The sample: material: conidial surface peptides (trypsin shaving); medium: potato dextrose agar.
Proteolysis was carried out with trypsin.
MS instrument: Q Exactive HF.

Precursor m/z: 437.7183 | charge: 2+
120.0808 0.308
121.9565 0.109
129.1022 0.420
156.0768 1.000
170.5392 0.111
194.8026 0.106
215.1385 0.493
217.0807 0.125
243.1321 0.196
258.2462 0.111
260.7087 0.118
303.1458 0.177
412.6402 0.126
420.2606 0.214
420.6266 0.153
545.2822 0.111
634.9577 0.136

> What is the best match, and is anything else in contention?
IEIESFH (90%)

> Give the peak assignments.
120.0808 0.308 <imm F>
121.9565 0.109 <n/a>
129.1022 0.420 <n/a>
156.0768 1.000 <y1+>
170.5392 0.111 <n/a>
194.8026 0.106 <n/a>
215.1385 0.493 <a2+>
217.0807 0.125 <int. ES>
243.1321 0.196 <b2+>
258.2462 0.111 <n/a>
260.7087 0.118 <n/a>
303.1458 0.177 <y2+>
412.6402 0.126 <n/a>
420.2606 0.214 <n/a>
420.6266 0.153 <n/a>
545.2822 0.111 <n/a>
634.9577 0.136 <n/a>

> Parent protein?
Endoplasmic reticulum chaperone BiP (Aud_000575, A0A8E0QI58, Aspergillus udagawae), residues 326 to 332; the same sequence is also encoded elsewhere (other genes: 5).

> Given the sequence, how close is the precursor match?
The computed m/z is 437.7189; the error is therefore -1.4 ppm.

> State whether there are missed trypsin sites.
Zero missed sites.